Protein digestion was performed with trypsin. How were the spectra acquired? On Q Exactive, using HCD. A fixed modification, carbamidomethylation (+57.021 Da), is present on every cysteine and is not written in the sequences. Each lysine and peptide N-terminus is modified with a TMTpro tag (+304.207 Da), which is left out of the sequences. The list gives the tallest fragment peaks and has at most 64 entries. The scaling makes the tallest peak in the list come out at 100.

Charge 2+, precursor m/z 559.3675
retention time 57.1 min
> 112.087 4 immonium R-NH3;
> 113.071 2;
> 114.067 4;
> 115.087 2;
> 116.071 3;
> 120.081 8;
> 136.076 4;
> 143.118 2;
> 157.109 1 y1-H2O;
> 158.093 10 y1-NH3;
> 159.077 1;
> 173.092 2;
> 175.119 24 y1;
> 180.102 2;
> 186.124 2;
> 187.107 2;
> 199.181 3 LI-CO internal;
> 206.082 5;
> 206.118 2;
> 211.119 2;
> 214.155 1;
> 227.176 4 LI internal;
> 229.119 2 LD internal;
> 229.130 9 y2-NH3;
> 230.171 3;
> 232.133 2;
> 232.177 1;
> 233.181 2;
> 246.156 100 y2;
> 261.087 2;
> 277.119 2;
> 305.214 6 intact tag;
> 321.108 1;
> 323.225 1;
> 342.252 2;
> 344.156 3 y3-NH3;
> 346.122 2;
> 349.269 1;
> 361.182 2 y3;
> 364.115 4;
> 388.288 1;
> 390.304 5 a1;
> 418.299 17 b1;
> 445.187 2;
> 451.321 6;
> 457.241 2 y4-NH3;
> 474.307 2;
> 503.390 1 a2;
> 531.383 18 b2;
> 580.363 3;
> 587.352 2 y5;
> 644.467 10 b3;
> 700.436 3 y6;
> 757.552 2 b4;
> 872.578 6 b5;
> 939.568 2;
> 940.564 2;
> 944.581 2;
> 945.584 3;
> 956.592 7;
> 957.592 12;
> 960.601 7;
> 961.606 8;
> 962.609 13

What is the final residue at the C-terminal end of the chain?
Arginine, i.e. R.

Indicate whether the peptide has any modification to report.
None.

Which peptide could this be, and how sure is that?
{"LLILDAR": "very high, 99%"}